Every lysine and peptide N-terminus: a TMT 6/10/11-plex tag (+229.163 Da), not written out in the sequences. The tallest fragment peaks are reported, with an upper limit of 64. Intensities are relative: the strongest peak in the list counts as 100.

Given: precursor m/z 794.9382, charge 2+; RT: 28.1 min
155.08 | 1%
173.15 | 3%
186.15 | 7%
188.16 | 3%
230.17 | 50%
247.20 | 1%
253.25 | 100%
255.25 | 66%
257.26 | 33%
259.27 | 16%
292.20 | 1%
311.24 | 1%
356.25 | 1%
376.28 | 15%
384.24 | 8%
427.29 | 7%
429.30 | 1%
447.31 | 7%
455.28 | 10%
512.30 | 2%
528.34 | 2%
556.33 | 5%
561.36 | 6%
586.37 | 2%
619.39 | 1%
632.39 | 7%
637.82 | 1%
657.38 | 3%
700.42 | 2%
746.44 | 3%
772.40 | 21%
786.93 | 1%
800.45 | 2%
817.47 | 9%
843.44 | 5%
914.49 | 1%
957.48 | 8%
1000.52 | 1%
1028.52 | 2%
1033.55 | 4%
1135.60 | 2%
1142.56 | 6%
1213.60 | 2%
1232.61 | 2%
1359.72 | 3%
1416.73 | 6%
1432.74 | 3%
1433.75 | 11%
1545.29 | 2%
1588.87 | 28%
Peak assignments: 376.28: y1, 447.31: y2, 561.36: y3, 632.39: y4, 746.44: y5, 817.47: y6, 1033.55: y8, 384.24: b2, 455.28: b3, 556.33: b4, 657.38: b5, 772.40: b6, 843.44: b7, 957.48: b8, 1028.52: b9, 1142.56: b10, 1213.60: b11, 429.30: y2-H2O, 800.45: y6-NH3, 914.49: y7-H2O, 356.25: a2, 427.29: a3, 528.34: a4, 1000.52: a9, 1588.87: parent, 230.17: cleaved tag
Top hit: PGATTDANANAK (0.99)
Mods: only the fixed ones | Chemical formula: C61[13C]8H115N17[15N]2O23 | Monoisotopic mass: 1587.8622 Da | Error: -0.2 ppm | Explained intensity: 44% | Bond coverage: 10 of 11 | Source protein: DUF7733 domain-containing protein (KIW84_051905, A0A9D4WNB4) | Measured neutral mass: 1587.862 Da | Order not fixed by the main ion series: P1-G2

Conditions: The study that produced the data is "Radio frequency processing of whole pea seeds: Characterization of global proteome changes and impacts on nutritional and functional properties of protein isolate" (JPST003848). This one is from Lathyrus oleraceus subsp. oleraceus. Yellow pea seeds were treated with radio frequency processing and the protein isolate was analysed by TMT-labelled global proteomics. Runs are fractions of two TMT plexes; the mixed conditions are labelled within each run. Sample conditions: material: seed protein isolate. The sample was digested using trypsin. Instrument | Q Exactive.